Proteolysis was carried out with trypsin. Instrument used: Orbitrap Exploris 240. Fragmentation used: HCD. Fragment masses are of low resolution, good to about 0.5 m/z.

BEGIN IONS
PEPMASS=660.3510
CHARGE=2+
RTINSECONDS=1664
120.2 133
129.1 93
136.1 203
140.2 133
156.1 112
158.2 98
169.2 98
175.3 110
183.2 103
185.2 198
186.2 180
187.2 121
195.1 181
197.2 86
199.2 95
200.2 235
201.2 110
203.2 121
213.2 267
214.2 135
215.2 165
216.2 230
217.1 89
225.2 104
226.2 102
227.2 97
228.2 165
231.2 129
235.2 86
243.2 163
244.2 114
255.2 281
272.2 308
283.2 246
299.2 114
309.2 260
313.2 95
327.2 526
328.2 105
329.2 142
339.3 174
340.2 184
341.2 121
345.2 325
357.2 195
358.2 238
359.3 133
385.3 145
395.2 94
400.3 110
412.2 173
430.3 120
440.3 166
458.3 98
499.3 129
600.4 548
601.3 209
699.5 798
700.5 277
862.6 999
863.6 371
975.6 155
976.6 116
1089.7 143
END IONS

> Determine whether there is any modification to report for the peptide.
None.

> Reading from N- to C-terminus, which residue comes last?
Arginine [R].

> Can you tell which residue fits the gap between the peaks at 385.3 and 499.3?
For a gap of 114.0, the match is asparagine (N), with residue mass 114.0.

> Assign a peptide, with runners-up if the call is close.
ETNLYVTNLPR
Conf.: 99%

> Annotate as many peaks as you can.
136.1: imm Y, 158.2: y1-NH3, 175.3: y1, 203.2: a2, 213.2: b2-H2O, 231.2: b2, 255.2: y2-NH3, 272.2: y2, 327.2: b3-H2O, 345.2: b3, 385.3: y3, 430.3: a4, 440.3: b4-H2O, 458.3: b4, 499.3: y4, 600.4: y5, 601.3: y5 M+1, 699.5: y6, 700.5: y6 M+1, 862.6: y7, 863.6: y7 M+1, 975.6: y8, 976.6: y8 M+1, 1089.7: y9

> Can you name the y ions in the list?
y1, y2, y3, y4, y5, y6, y7, y8 and y9.